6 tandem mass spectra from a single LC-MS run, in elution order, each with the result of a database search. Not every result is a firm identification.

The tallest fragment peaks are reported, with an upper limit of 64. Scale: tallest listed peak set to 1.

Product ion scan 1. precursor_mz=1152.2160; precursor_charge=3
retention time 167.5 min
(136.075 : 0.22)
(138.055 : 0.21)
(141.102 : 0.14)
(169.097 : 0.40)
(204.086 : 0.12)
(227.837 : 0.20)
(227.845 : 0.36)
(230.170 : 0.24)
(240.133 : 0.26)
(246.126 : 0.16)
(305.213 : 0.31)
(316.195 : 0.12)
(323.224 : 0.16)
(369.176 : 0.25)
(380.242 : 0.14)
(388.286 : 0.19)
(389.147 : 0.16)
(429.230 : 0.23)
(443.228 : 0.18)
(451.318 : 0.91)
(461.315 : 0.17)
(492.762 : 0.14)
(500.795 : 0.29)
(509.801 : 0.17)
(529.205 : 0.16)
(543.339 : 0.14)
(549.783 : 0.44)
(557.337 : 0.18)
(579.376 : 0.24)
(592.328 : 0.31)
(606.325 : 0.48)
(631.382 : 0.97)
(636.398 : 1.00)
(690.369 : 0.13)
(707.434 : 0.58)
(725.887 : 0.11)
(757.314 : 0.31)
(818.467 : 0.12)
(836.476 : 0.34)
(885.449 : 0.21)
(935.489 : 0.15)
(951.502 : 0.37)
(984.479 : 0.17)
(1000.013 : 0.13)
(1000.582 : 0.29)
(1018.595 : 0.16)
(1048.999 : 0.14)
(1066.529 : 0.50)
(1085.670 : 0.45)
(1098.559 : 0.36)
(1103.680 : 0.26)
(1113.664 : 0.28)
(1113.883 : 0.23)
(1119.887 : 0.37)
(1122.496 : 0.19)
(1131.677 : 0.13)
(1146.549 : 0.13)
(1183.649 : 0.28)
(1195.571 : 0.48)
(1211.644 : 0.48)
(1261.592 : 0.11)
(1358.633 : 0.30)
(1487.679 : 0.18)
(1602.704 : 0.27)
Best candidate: [TMTpro]-RS[Phospho]TGVVNIPAAEC[Carbamidomethyl]LDEYEDDEAGQK[TMTpro] (70%); [TMTpro]-RST[Phospho]GVVNIPAAEC[Carbamidomethyl]LDEYEDDEAGQK[TMTpro] (25%)
The peaks do not settle the modification site.
From protein: PRKC apoptosis WT1 regulator protein (PAWR, Q96IZ0) | Neutral mass: 3453.626 Da
Interpreted peaks for the first candidate:
(136.075 : 0.22) "imm Y"
(138.055 : 0.21) "unassigned"
(141.102 : 0.14) "internal-PA-CO"
(169.097 : 0.40) "internal-PA"
(204.086 : 0.12) "unassigned"
(227.837 : 0.20) "unassigned"
(227.845 : 0.36) "unassigned"
(230.170 : 0.24) "unassigned"
(240.133 : 0.26) "internal-PAA"
(246.126 : 0.16) "unassigned"
(305.213 : 0.31) "cleaved tag"
(316.195 : 0.12) "b3-H3PO4++"
(323.224 : 0.16) "unassigned"
(369.176 : 0.25) "internal-PAAE"
(380.242 : 0.14) "unassigned"
(388.286 : 0.19) "unassigned"
(389.147 : 0.16) "internal-C[Carbamidomethyl]LD"
(429.230 : 0.23) "unassigned"
(443.228 : 0.18) "b5++"
(451.318 : 0.91) "y1"
(461.315 : 0.17) "b1"
(492.762 : 0.14) "b6++"
(500.795 : 0.29) "b7-H3PO4++"
(509.801 : 0.17) "unassigned"
(529.205 : 0.16) "internal-PAAEC[Carbamidomethyl]"
(543.339 : 0.14) "unassigned"
(549.783 : 0.44) "b7++"
(557.337 : 0.18) "b8-H3PO4++"
(579.376 : 0.24) "y2"
(592.328 : 0.31) "unassigned"
(606.325 : 0.48) "b8++"
(631.382 : 0.97) "b3-H3PO4"
(636.398 : 1.00) "y3"
(690.369 : 0.13) "b10++"
(707.434 : 0.58) "y4"
(725.887 : 0.11) "b11++"
(757.314 : 0.31) "unassigned"
(818.467 : 0.12) "y5-H2O"
(836.476 : 0.34) "y5"
(885.449 : 0.21) "b5"
(935.489 : 0.15) "b15-H3PO4++"
(951.502 : 0.37) "y6"
(984.479 : 0.17) "b15++"
(1000.013 : 0.13) "b16-H3PO4++"
(1000.582 : 0.29) "b7-H3PO4"
(1018.595 : 0.16) "unassigned"
(1048.999 : 0.14) "b16++"
(1066.529 : 0.50) "y7"
(1085.670 : 0.45) "unassigned"
(1098.559 : 0.36) "b7"
(1103.680 : 0.26) "unassigned"
(1113.664 : 0.28) "b8-H3PO4"
(1113.883 : 0.23) "unassigned"
(1119.887 : 0.37) "unassigned"
(1122.496 : 0.19) "y17++"
(1131.677 : 0.13) "unassigned"
(1146.549 : 0.13) "unassigned"
(1183.649 : 0.28) "a8"
(1195.571 : 0.48) "y8"
(1211.644 : 0.48) "b8"
(1261.592 : 0.11) "unassigned"
(1358.633 : 0.30) "y9"
(1487.679 : 0.18) "y10"
(1602.704 : 0.27) "y11"

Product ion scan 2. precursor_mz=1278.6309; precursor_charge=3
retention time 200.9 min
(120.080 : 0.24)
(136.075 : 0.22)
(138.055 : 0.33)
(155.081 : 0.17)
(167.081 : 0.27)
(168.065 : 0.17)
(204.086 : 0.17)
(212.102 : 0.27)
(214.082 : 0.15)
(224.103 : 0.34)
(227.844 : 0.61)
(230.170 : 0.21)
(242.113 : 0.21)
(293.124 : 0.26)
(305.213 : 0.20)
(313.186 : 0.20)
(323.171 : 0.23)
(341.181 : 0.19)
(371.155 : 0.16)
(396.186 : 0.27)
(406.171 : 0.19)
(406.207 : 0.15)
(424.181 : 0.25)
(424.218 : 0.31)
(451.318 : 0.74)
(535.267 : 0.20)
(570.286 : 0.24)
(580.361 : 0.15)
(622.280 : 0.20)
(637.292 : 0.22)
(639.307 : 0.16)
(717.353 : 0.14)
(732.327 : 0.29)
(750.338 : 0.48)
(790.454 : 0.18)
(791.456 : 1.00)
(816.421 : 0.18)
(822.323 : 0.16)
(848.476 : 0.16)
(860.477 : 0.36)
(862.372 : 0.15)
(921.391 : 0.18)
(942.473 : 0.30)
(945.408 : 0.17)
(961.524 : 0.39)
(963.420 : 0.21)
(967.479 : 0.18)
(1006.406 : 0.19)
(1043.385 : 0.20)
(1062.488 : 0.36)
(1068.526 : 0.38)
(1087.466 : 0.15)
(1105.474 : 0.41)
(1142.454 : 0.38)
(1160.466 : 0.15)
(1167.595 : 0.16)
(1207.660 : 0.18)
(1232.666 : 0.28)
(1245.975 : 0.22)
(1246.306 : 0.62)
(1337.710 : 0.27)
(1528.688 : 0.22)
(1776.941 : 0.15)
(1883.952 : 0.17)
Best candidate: [TMTpro]-DDS[Phospho]EETVPNPFSQLTDQELEEYK[TMTpro]K[TMTpro] (60%)
Neutral mass: 3832.871 Da
Interpreted peaks:
(120.080 : 0.24) "imm F"
(136.075 : 0.22) "imm Y"
(138.055 : 0.33) "unassigned"
(155.081 : 0.17) "unassigned"
(167.081 : 0.27) "unassigned"
(168.065 : 0.17) "unassigned"
(204.086 : 0.17) "unassigned"
(212.102 : 0.27) "unassigned"
(214.082 : 0.15) "unassigned"
(224.103 : 0.34) "unassigned"
(227.844 : 0.61) "unassigned"
(230.170 : 0.21) "unassigned"
(242.113 : 0.21) "unassigned"
(293.124 : 0.26) "unassigned"
(305.213 : 0.20) "cleaved tag"
(313.186 : 0.20) "unassigned"
(323.171 : 0.23) "unassigned"
(341.181 : 0.19) "unassigned"
(371.155 : 0.16) "unassigned"
(396.186 : 0.27) "unassigned"
(406.171 : 0.19) "unassigned"
(406.207 : 0.15) "unassigned"
(424.181 : 0.25) "unassigned"
(424.218 : 0.31) "unassigned"
(451.318 : 0.74) "y1"
(535.267 : 0.20) "b2"
(570.286 : 0.24) "unassigned"
(580.361 : 0.15) "unassigned"
(622.280 : 0.20) "unassigned"
(637.292 : 0.22) "unassigned"
(639.307 : 0.16) "unassigned"
(717.353 : 0.14) "unassigned"
(732.327 : 0.29) "unassigned"
(750.338 : 0.48) "unassigned"
(790.454 : 0.18) "unassigned"
(791.456 : 1.00) "unassigned"
(816.421 : 0.18) "unassigned"
(822.323 : 0.16) "unassigned"
(848.476 : 0.16) "unassigned"
(860.477 : 0.36) "unassigned"
(862.372 : 0.15) "b5-H3PO4"
(921.391 : 0.18) "unassigned"
(942.473 : 0.30) "unassigned"
(945.408 : 0.17) "unassigned"
(961.524 : 0.39) "unassigned"
(963.420 : 0.21) "b6-H3PO4"
(967.479 : 0.18) "unassigned"
(1006.406 : 0.19) "unassigned"
(1043.385 : 0.20) "b6-H2O"
(1062.488 : 0.36) "b7-H3PO4"
(1068.526 : 0.38) "unassigned"
(1087.466 : 0.15) "unassigned"
(1105.474 : 0.41) "unassigned"
(1142.454 : 0.38) "b7-H2O"
(1160.466 : 0.15) "b7"
(1167.595 : 0.16) "unassigned"
(1207.660 : 0.18) "unassigned"
(1232.666 : 0.28) "unassigned"
(1245.975 : 0.22) "precursor-H3PO4+++"
(1246.306 : 0.62) "precursor-H3PO4+++ isotope"
(1337.710 : 0.27) "y17++"
(1528.688 : 0.22) "unassigned"
(1776.941 : 0.15) "unassigned"
(1883.952 : 0.17) "unassigned"

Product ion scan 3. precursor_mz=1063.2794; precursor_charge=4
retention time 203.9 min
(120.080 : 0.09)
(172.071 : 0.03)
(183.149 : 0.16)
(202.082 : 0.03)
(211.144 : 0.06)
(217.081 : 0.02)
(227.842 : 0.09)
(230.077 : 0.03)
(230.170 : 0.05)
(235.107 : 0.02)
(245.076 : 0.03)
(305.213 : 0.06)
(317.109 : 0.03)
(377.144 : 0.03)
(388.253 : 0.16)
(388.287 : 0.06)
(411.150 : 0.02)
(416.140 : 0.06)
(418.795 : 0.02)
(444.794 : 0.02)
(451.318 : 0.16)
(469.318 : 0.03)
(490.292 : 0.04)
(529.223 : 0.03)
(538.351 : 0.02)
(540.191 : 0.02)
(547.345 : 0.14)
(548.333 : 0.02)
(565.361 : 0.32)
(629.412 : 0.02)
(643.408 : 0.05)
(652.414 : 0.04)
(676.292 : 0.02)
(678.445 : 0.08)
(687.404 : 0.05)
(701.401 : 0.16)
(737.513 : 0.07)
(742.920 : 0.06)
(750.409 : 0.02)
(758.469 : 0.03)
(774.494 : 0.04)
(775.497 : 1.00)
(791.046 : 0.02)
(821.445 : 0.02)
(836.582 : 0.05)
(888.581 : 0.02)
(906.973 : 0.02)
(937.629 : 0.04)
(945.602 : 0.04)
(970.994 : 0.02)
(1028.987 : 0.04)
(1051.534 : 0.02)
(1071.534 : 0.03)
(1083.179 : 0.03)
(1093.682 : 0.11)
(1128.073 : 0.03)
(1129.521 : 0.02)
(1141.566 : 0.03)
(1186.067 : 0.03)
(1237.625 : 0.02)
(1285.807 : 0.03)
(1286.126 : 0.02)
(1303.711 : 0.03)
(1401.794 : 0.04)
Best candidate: [TMTpro]-K[TMTpro]VTSS[Phospho]PIT[Phospho]SEEESNLSNDFIDENGLPINK[TMTpro] (65%); [TMTpro]-K[TMTpro]VTS[Phospho]SPIT[Phospho]SEEESNLSNDFIDENGLPINK[TMTpro] (15%); [TMTpro]-K[TMTpro]VTSS[Phospho]PITS[Phospho]EEESNLSNDFIDENGLPINK[TMTpro] (15%)
The peaks do not settle the modification site.
From protein: Nucleosome-remodeling factor subunit BPTF (BPTF, Q12830) | Neutral mass: 4249.088 Da
Interpreted peaks for the first candidate:
(120.080 : 0.09) "imm F"
(172.071 : 0.03) "internal-NG"
(183.149 : 0.16) "internal-PI-CO"
(202.082 : 0.03) "internal-SN"
(211.144 : 0.06) "internal-PI"
(217.081 : 0.02) "internal-SE"
(227.842 : 0.09) "unassigned"
(230.077 : 0.03) "internal-ND"
(230.170 : 0.05) "unassigned"
(235.107 : 0.02) "unassigned"
(245.076 : 0.03) "internal-DE"
(305.213 : 0.06) "cleaved tag"
(317.109 : 0.03) "internal-SND"
(377.144 : 0.03) "internal-NDF"
(388.253 : 0.16) "y4++"
(388.287 : 0.06) "unassigned"
(411.150 : 0.02) "unassigned"
(416.140 : 0.06) "internal-DENG"
(418.795 : 0.02) "b2++"
(444.794 : 0.02) "y5++"
(451.318 : 0.16) "y1"
(469.318 : 0.03) "b3++"
(490.292 : 0.04) "unassigned"
(529.223 : 0.03) "unassigned"
(538.351 : 0.02) "unassigned"
(540.191 : 0.02) "unassigned"
(547.345 : 0.14) "b5-H3PO4++"
(548.333 : 0.02) "y2-NH3"
(565.361 : 0.32) "y2"
(629.412 : 0.02) "unassigned"
(643.408 : 0.05) "unassigned"
(652.414 : 0.04) "b7-H3PO4++"
(676.292 : 0.02) "unassigned"
(678.445 : 0.08) "y3"
(687.404 : 0.05) "unassigned"
(701.401 : 0.16) "b7++"
(737.513 : 0.07) "b1"
(742.920 : 0.06) "b8-H3PO4++"
(750.409 : 0.02) "unassigned"
(758.469 : 0.03) "y4-NH3"
(774.494 : 0.04) "unassigned"
(775.497 : 1.00) "y4"
(791.046 : 0.02) "unassigned"
(821.445 : 0.02) "unassigned"
(836.582 : 0.05) "b2"
(888.581 : 0.02) "y5"
(906.973 : 0.02) "unassigned"
(937.629 : 0.04) "b3"
(945.602 : 0.04) "y6"
(970.994 : 0.02) "unassigned"
(1028.987 : 0.04) "b12++"
(1051.534 : 0.02) "unassigned"
(1071.534 : 0.03) "unassigned"
(1083.179 : 0.03) "unassigned"
(1093.682 : 0.11) "b5-H3PO4"
(1128.073 : 0.03) "unassigned"
(1129.521 : 0.02) "b14++"
(1141.566 : 0.03) "unassigned"
(1186.067 : 0.03) "b15++"
(1237.625 : 0.02) "b17-H3PO4++"
(1285.807 : 0.03) "unassigned"
(1286.126 : 0.02) "unassigned"
(1303.711 : 0.03) "y9"
(1401.794 : 0.04) "b7"

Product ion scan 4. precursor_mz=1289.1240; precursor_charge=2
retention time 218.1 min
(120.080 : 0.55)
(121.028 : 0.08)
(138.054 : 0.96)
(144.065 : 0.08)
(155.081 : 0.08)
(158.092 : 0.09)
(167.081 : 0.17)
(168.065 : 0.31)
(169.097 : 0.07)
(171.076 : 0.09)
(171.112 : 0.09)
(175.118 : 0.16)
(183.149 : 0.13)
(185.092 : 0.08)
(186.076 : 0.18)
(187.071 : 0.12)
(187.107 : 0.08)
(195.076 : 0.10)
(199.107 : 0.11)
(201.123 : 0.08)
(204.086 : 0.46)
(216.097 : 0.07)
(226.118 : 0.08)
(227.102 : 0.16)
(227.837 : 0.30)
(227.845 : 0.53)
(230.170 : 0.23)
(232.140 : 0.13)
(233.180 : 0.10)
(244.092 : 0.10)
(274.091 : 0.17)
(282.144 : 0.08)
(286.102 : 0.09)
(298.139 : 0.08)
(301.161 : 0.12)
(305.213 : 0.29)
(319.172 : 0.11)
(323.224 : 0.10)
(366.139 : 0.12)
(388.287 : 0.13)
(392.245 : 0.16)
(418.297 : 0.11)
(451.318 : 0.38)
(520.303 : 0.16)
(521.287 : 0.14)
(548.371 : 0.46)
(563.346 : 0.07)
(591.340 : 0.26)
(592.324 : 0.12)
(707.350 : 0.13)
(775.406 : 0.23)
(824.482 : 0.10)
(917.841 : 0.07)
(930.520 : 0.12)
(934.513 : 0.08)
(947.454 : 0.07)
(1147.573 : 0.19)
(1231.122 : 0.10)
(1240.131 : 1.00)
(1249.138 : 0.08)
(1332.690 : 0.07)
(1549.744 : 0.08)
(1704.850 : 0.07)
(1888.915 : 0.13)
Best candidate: [TMTpro]-SQAPLESSLDSLGDVFLDS[Phospho]GR (99%)
Calculated mass: 2576.2332 Da | Precursor error: +0.1 ppm | From protein: Nuclear mitotic apparatus protein 1 (NUMA1, Q14980) | Neutral mass: 2576.233 Da
Interpreted peaks:
(120.080 : 0.55) "imm F"
(121.028 : 0.08) "unassigned"
(138.054 : 0.96) "unassigned"
(144.065 : 0.08) "unassigned"
(155.081 : 0.08) "unassigned"
(158.092 : 0.09) "y1-NH3"
(167.081 : 0.17) "unassigned"
(168.065 : 0.31) "unassigned"
(169.097 : 0.07) "unassigned"
(171.076 : 0.09) "unassigned"
(171.112 : 0.09) "unassigned"
(175.118 : 0.16) "y1"
(183.149 : 0.13) "unassigned"
(185.092 : 0.08) "unassigned"
(186.076 : 0.18) "unassigned"
(187.071 : 0.12) "unassigned"
(187.107 : 0.08) "unassigned"
(195.076 : 0.10) "unassigned"
(199.107 : 0.11) "unassigned"
(201.123 : 0.08) "unassigned"
(204.086 : 0.46) "unassigned"
(216.097 : 0.07) "unassigned"
(226.118 : 0.08) "unassigned"
(227.102 : 0.16) "unassigned"
(227.837 : 0.30) "unassigned"
(227.845 : 0.53) "unassigned"
(230.170 : 0.23) "unassigned"
(232.140 : 0.13) "y2"
(233.180 : 0.10) "unassigned"
(244.092 : 0.10) "unassigned"
(274.091 : 0.17) "unassigned"
(282.144 : 0.08) "unassigned"
(286.102 : 0.09) "unassigned"
(298.139 : 0.08) "unassigned"
(301.161 : 0.12) "y3-H3PO4"
(305.213 : 0.29) "cleaved tag"
(319.172 : 0.11) "unassigned"
(323.224 : 0.10) "unassigned"
(366.139 : 0.12) "unassigned"
(388.287 : 0.13) "unassigned"
(392.245 : 0.16) "b1"
(418.297 : 0.11) "unassigned"
(451.318 : 0.38) "unassigned"
(520.303 : 0.16) "b2"
(521.287 : 0.14) "unassigned"
(548.371 : 0.46) "unassigned"
(563.346 : 0.07) "a3"
(591.340 : 0.26) "b3"
(592.324 : 0.12) "unassigned"
(707.350 : 0.13) "unassigned"
(775.406 : 0.23) "y7-H3PO4"
(824.482 : 0.10) "unassigned"
(917.841 : 0.07) "unassigned"
(930.520 : 0.12) "b6"
(934.513 : 0.08) "unassigned"
(947.454 : 0.07) "y9-H3PO4"
(1147.573 : 0.19) "y11-H3PO4"
(1231.122 : 0.10) "unassigned"
(1240.131 : 1.00) "precursor-H3PO4++"
(1249.138 : 0.08) "unassigned"
(1332.690 : 0.07) "b10"
(1549.744 : 0.08) "y15-H3PO4"
(1704.850 : 0.07) "b14"
(1888.915 : 0.13) "y18-H3PO4"

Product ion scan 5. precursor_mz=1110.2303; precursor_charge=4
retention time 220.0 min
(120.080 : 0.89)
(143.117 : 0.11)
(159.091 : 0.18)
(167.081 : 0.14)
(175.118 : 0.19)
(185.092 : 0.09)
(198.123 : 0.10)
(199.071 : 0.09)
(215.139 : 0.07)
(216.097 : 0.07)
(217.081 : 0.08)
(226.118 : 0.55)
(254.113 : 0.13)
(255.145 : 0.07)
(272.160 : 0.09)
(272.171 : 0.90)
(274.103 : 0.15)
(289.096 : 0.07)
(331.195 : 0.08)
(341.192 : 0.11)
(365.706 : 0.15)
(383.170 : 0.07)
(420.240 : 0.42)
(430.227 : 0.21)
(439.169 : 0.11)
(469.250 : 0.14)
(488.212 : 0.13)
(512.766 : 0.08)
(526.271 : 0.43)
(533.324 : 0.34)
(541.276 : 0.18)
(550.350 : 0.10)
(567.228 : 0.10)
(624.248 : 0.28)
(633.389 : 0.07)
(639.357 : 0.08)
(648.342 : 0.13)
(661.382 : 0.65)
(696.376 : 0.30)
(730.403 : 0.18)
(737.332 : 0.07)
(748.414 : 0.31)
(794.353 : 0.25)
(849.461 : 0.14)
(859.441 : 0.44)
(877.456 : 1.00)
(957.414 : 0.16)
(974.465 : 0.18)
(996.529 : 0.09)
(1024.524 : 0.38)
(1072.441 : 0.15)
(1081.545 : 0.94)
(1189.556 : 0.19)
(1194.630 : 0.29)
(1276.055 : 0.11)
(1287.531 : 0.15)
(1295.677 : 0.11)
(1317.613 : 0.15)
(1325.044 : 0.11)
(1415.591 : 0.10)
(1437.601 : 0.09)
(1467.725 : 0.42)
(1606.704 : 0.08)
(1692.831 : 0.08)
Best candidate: [TMTpro]-DLQSEFGITGDPQPSSFS[Phospho]PSSWC[Carbamidomethyl]QGASQDYGLGGAS[Phospho]PR (50%); [TMTpro]-DLQSEFGITGDPQPS[Phospho]SFSPSSWC[Carbamidomethyl]QGASQDYGLGGAS[Phospho]PR (10%); [TMTpro]-DLQSEFGITGDPQPSS[Phospho]FSPSSWC[Carbamidomethyl]QGASQDYGLGGAS[Phospho]PR (10%); [TMTpro]-DLQSEFGITGDPQPSSFSPSS[Phospho]WC[Carbamidomethyl]QGASQDYGLGGAS[Phospho]PR (10%)
The peaks do not settle the modification site.
From protein: 182 kDa tankyrase-1-binding protein (TNKS1BP1, Q9C0C2) | Neutral mass: 4436.892 Da
Interpreted peaks for the first candidate:
(120.080 : 0.89) "imm F"
(143.117 : 0.11) "unassigned"
(159.091 : 0.18) "imm W"
(167.081 : 0.14) "internal-PS-H2O"
(175.118 : 0.19) "y1"
(185.092 : 0.09) "internal-PS"
(198.123 : 0.10) "internal-PQ-CO"
(199.071 : 0.09) "internal-SE-H2O"
(215.139 : 0.07) "internal-IT"
(216.097 : 0.07) "internal-QS"
(217.081 : 0.08) "internal-SE"
(226.118 : 0.55) "internal-PQ"
(254.113 : 0.13) "unassigned"
(255.145 : 0.07) "y2-NH3"
(272.160 : 0.09) "internal-GIT"
(272.171 : 0.90) "y2"
(274.103 : 0.15) "internal-TGD"
(289.096 : 0.07) "internal-C[Carbamidomethyl]Q"
(331.195 : 0.08) "unassigned"
(341.192 : 0.11) "y3-H3PO4"
(365.706 : 0.15) "unassigned"
(383.170 : 0.07) "unassigned"
(420.240 : 0.42) "b1"
(430.227 : 0.21) "y9-H3PO4++"
(439.169 : 0.11) "y3"
(469.250 : 0.14) "y5-H3PO4"
(488.212 : 0.13) "unassigned"
(512.766 : 0.08) "unassigned"
(526.271 : 0.43) "y6-H3PO4"
(533.324 : 0.34) "b2"
(541.276 : 0.18) "unassigned"
(550.350 : 0.10) "unassigned"
(567.228 : 0.10) "y5"
(624.248 : 0.28) "y6"
(633.389 : 0.07) "a3"
(639.357 : 0.08) "y7-H3PO4"
(648.342 : 0.13) "unassigned"
(661.382 : 0.65) "b3"
(696.376 : 0.30) "y8-H3PO4"
(730.403 : 0.18) "b4-H2O"
(737.332 : 0.07) "y7"
(748.414 : 0.31) "b4"
(794.353 : 0.25) "y8"
(849.461 : 0.14) "a5"
(859.441 : 0.44) "b5-H2O"
(877.456 : 1.00) "b5"
(957.414 : 0.16) "y9"
(974.465 : 0.18) "y10-H3PO4"
(996.529 : 0.09) "a6"
(1024.524 : 0.38) "b6"
(1072.441 : 0.15) "y10"
(1081.545 : 0.94) "b7"
(1189.556 : 0.19) "y12-H3PO4"
(1194.630 : 0.29) "b8"
(1276.055 : 0.11) "unassigned"
(1287.531 : 0.15) "y12"
(1295.677 : 0.11) "b9"
(1317.613 : 0.15) "y14-H3PO4"
(1325.044 : 0.11) "unassigned"
(1415.591 : 0.10) "y14"
(1437.601 : 0.09) "unassigned"
(1467.725 : 0.42) "b11"
(1606.704 : 0.08) "unassigned"
(1692.831 : 0.08) "b13"

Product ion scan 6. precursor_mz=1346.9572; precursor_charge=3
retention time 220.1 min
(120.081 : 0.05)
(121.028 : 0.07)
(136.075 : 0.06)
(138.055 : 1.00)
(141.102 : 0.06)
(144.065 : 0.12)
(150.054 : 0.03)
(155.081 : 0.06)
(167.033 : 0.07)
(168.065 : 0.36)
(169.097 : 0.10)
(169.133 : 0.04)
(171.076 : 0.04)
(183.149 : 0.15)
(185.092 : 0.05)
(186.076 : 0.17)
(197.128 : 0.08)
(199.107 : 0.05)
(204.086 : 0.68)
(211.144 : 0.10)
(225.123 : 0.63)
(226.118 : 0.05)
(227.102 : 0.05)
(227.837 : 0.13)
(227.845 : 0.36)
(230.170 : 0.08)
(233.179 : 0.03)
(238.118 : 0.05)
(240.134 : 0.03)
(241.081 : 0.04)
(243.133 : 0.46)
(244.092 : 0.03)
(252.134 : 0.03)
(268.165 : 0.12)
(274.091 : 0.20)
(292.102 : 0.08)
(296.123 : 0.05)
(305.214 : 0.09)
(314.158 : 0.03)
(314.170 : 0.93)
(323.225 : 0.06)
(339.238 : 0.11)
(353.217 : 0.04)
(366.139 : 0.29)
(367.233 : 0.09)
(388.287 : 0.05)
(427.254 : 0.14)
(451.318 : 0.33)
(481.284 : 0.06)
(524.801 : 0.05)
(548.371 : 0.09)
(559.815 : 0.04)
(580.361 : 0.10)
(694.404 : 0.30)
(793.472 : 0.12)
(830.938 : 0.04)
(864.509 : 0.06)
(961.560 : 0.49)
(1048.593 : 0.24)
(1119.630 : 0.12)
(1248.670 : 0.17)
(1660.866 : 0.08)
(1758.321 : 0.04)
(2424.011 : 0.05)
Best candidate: [Acetyl]-SIAIPLGVT[Phospho]TSDTSYSDM[Oxidation]AAGSDPESVEASPAVNEK[TMTpro] (25%); [Acetyl]-SIAIPLGVTTS[Phospho]DTSYSDM[Oxidation]AAGSDPESVEASPAVNEK[TMTpro] (15%); [Acetyl]-SIAIPLGVTTSDTS[Phospho]YSDM[Oxidation]AAGSDPESVEASPAVNEK[TMTpro] (10%); [Acetyl]-SIAIPLGVTT[Phospho]SDTSYSDM[Oxidation]AAGSDPESVEASPAVNEK[TMTpro] (10%)
The peaks do not settle the modification site.
Neutral mass: 4037.850 Da
Interpreted peaks for the first candidate:
(120.081 : 0.05) "unassigned"
(121.028 : 0.07) "unassigned"
(136.075 : 0.06) "imm Y"
(138.055 : 1.00) "unassigned"
(141.102 : 0.06) "internal-PA-CO"
(144.065 : 0.12) "unassigned"
(150.054 : 0.03) "unassigned"
(155.081 : 0.06) "unassigned"
(167.033 : 0.07) "unassigned"
(168.065 : 0.36) "unassigned"
(169.097 : 0.10) "internal-PA"
(169.133 : 0.04) "unassigned"
(171.076 : 0.04) "unassigned"
(183.149 : 0.15) "internal-IP-CO"
(185.092 : 0.05) "internal-SP"
(186.076 : 0.17) "unassigned"
(197.128 : 0.08) "unassigned"
(199.107 : 0.05) "internal-PE-CO"
(204.086 : 0.68) "unassigned"
(211.144 : 0.10) "internal-IP"
(225.123 : 0.63) "b2-H2O"
(226.118 : 0.05) "unassigned"
(227.102 : 0.05) "internal-PE"
(227.837 : 0.13) "unassigned"
(227.845 : 0.36) "unassigned"
(230.170 : 0.08) "unassigned"
(233.179 : 0.03) "unassigned"
(238.118 : 0.05) "unassigned"
(240.134 : 0.03) "unassigned"
(241.081 : 0.04) "unassigned"
(243.133 : 0.46) "b2"
(244.092 : 0.03) "internal-NE"
(252.134 : 0.03) "unassigned"
(268.165 : 0.12) "internal-PLG"
(274.091 : 0.20) "unassigned"
(292.102 : 0.08) "unassigned"
(296.123 : 0.05) "unassigned"
(305.214 : 0.09) "cleaved tag"
(314.158 : 0.03) "unassigned"
(314.170 : 0.93) "b3"
(323.225 : 0.06) "unassigned"
(339.238 : 0.11) "unassigned"
(353.217 : 0.04) "unassigned"
(366.139 : 0.29) "unassigned"
(367.233 : 0.09) "internal-PLGV"
(388.287 : 0.05) "unassigned"
(427.254 : 0.14) "b4"
(451.318 : 0.33) "y1"
(481.284 : 0.06) "y6++"
(524.801 : 0.05) "y7++"
(548.371 : 0.09) "unassigned"
(559.815 : 0.04) "unassigned"
(580.361 : 0.10) "y2"
(694.404 : 0.30) "unassigned"
(793.472 : 0.12) "b8"
(830.938 : 0.04) "y13++"
(864.509 : 0.06) "y5"
(961.560 : 0.49) "y6"
(1048.593 : 0.24) "y7"
(1119.630 : 0.12) "y8"
(1248.670 : 0.17) "y9"
(1660.866 : 0.08) "y13"
(1758.321 : 0.04) "unassigned"
(2424.011 : 0.05) "unassigned"

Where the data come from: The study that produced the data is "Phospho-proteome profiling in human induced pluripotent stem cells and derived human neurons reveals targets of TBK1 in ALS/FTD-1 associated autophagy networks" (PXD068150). The biological material was derived from Homo sapiens. Conditions of this sample: method: TMTpro 18-plex, Orbitrap HCD MS2. Proteolytic enzyme: trypsin. Note that fragmentation was by HCD.